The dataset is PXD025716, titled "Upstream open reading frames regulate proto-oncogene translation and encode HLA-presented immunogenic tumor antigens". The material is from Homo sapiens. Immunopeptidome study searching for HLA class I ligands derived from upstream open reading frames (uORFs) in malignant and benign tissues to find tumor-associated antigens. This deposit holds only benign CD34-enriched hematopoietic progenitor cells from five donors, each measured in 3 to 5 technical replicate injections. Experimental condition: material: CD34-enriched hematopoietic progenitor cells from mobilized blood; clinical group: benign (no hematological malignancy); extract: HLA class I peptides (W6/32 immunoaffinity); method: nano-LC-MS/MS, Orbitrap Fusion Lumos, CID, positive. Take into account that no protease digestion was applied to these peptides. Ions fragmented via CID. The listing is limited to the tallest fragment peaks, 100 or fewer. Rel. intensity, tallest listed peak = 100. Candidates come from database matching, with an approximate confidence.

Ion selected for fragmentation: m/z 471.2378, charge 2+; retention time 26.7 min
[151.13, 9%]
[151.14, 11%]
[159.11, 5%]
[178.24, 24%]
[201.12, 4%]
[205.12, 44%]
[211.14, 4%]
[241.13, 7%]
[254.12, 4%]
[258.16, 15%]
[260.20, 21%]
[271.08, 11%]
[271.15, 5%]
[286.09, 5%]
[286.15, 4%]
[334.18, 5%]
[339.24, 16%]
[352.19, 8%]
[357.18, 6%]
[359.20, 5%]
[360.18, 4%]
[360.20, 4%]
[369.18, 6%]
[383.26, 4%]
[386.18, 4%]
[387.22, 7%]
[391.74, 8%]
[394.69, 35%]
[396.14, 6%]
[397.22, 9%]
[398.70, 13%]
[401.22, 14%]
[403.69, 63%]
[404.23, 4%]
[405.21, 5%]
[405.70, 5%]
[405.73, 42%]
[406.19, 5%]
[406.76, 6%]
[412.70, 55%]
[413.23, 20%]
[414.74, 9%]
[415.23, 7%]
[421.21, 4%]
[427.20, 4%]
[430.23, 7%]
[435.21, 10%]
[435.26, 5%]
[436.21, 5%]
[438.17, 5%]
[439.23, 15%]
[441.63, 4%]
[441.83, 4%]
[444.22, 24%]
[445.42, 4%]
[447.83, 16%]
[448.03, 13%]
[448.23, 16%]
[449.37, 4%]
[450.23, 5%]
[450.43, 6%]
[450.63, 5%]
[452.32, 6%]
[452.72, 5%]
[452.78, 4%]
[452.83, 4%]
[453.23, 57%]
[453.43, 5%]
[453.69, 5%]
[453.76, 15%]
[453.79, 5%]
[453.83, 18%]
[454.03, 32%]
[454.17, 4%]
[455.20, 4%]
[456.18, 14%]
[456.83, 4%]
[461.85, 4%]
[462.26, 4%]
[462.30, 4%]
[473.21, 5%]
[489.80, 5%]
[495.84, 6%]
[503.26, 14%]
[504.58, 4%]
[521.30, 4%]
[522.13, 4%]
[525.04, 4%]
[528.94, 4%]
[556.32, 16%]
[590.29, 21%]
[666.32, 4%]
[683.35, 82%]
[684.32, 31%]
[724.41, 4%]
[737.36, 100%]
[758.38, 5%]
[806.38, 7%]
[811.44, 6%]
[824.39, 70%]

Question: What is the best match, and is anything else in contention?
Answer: TRTGSSFSV (confident, 99%)

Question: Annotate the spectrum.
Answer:
ion	m/z
y2	205.12
y3	352.19
y7	684.32
b2	258.16
b3	359.20
b5	503.26
b6	590.29
b7	737.36
b7^2+	369.18
b8	824.39
b8^2+	412.70
y3-H2O	334.18
y4-H2O	421.21
b2-NH3	241.13
b7-H2O^2+	360.18
b8-H2O	806.38
b8-H2O^2+	403.69